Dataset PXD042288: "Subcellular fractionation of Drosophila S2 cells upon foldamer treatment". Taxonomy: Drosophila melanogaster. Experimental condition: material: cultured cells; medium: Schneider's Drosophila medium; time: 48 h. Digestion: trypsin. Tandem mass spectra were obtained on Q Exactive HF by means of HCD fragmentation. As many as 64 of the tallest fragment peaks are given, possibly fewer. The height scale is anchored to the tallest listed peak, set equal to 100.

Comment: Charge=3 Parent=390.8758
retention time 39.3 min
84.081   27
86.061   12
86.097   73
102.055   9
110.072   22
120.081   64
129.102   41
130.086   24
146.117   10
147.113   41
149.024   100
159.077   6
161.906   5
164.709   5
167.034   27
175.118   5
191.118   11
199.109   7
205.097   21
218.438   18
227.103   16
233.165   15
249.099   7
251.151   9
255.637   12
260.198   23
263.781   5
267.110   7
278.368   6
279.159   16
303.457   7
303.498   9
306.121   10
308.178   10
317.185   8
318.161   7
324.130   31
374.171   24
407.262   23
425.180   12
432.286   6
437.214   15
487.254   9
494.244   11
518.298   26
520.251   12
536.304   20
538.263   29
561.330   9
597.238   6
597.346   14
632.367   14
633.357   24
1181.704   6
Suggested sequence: GEHLTPEFLK
Conf.: very high
Competing matches: none
Mods: none
Molecular formula: C54H83N13O16
Theoretical neutral mass: 1169.6081 Da
Explained intensity: 63%
Bonds covered: 7 of 9
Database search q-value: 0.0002
Precursor neutral mass: 1169.606 Da
Peak labels: [(84.081, "Imm-K-NH3"), (86.097, "Imm-L/I"), (102.055, "Imm-E"), (110.072, "Imm-H"), (120.081, "Imm-F"), (129.102, "y1-H2O"), (130.086, "y1-NH3"), (147.113, "y1"), (159.077, "a2"), (199.109, "int TP"), (227.103, "int PE"), (249.099, "int EH-H2O"), (251.151, "int HL"), (260.198, "y2"), (267.110, "int EH"), (306.121, "b3-H2O"), (308.178, "y5-H2O 2+"), (317.185, "y5 2+"), (318.161, "b6 2+"), (324.130, "b3"), (374.171, "int PEF"), (407.262, "y3"), (437.214, "b4"), (487.254, "int PEFL"), (518.298, "y4-H2O"), (520.251, "b5-H2O"), (536.304, "y4"), (538.263, "b5"), (633.357, "y5")]